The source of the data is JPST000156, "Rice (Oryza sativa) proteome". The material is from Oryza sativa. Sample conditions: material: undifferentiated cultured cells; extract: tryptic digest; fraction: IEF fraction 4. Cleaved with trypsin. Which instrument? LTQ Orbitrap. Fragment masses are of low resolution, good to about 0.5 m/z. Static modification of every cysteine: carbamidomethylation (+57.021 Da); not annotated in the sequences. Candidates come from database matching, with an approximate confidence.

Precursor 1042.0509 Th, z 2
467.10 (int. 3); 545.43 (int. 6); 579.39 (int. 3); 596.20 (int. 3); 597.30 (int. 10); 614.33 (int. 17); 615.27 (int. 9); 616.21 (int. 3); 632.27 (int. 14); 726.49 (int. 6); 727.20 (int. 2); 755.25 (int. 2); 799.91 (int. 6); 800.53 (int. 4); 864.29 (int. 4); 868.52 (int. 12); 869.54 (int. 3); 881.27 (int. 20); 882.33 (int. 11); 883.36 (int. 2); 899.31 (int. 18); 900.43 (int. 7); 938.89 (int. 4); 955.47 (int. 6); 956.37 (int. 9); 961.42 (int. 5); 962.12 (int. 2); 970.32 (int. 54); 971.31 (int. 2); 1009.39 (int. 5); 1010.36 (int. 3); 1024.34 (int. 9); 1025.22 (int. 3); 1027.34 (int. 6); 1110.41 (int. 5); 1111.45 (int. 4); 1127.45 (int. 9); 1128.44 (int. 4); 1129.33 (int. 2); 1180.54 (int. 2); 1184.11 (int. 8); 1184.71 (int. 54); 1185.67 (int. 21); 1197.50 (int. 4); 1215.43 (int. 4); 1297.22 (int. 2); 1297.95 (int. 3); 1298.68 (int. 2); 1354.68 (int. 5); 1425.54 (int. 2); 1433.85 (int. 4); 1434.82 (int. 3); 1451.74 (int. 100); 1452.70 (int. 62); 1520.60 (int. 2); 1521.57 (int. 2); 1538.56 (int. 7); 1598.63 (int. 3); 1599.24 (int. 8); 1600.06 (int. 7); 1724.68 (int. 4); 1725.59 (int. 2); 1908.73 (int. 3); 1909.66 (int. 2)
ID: GSPNEFPGIGATSPLLWLAR [99%]
Precursor error: -1.2 ppm | Share of listed intensity explained: 78% | Bonds covered: 13 of 19 | Taxon: Oryza sativa | Precursor neutral mass: 2082.087 Da | Order not fixed by the main ion series: G1-S2, P3-E5, G8-I9, P14-L15, L18-A19
Peaks accounted for: 545.43 is y4, 868.52 is y7 +PLL, 955.47 is y8 +S, 1127.45 is y10 +AT, 1184.71 is y11 +G, 1354.68 is y13 +GI, 1451.74 is y14 +P, 726.49 is y14²⁺, 799.91 is y15²⁺ +F, 970.32 is y18²⁺ +PNE, 632.27 is b6, 899.31 is b9 +PGI, 956.37 is b10 +G, 1027.34 is b11 +A, 1215.43 is b13 +TS, 1425.54 is b15 +PL, 1538.56 is b16 +L, 1724.68 is b17 +W, 1908.73 is b19 +LA, 1433.85 is y14-H2O, 467.10 is b5-H2O, 614.33 is b6-H2O, 881.27 is b9-H2O, 1009.39 is b11-H2O, 1197.50 is b13-H2O, 1520.60 is b16-H2O, 869.54 is y7 iso1, 900.43 is b9 iso1, 1185.67 is y11 iso1, 1452.70 is y14 iso1, 1725.59 is b17 iso1, 1909.66 is b19 iso1